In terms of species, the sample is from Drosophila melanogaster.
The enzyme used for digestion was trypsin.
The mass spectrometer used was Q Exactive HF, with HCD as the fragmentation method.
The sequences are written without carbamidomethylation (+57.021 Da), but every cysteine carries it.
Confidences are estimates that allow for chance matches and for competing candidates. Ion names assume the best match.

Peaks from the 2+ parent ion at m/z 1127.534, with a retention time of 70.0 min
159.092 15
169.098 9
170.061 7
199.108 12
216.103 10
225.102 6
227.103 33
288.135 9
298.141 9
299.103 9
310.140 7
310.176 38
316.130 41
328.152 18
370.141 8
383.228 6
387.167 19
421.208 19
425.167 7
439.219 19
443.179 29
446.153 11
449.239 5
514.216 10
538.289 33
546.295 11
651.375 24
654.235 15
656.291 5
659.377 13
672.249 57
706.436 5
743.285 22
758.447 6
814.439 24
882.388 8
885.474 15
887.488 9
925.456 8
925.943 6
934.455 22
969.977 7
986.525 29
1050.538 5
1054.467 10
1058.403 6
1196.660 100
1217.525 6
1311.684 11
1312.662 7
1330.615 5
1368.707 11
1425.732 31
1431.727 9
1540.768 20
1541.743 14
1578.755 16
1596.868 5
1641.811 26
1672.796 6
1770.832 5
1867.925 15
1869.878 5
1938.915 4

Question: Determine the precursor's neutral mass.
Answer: 2253.053 Da, found by subtracting 1.00728 from the m/z and multiplying the difference by 2.

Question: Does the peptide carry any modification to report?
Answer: The answer is no.

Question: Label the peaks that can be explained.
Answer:
y2 310.176
y3 439.219
y4 538.289
y5 651.375
y6 814.439
y7 885.474
y8 986.525
y10 1196.660
y11 1311.684
y12 1368.707
y13 1425.732
y14 1540.768
y15 1641.811
y16 1770.832
y17 1867.925
y17++ 934.455
y18 1938.915
y18++ 969.977
b2 316.130
b3 387.167
b10 1058.403
y3-H2O 421.208
y17-H2O++ 925.456
y17-NH3++ 925.943
a2 288.135
int(AP) 169.098
int(PE-CO) 199.108
int(PE) 227.103
int(EAP) 298.141
int(PET-H2O) 310.140
int(PET) 328.152
int(PITA) 383.228
int(PETD) 443.179
int(ITAY) 449.239
int(PITAY) 546.295
int(PITAYI) 659.377
immonium W 159.092

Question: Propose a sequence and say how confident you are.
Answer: WEAPETDGGDPITAYIVEYK
Conf.: 0.99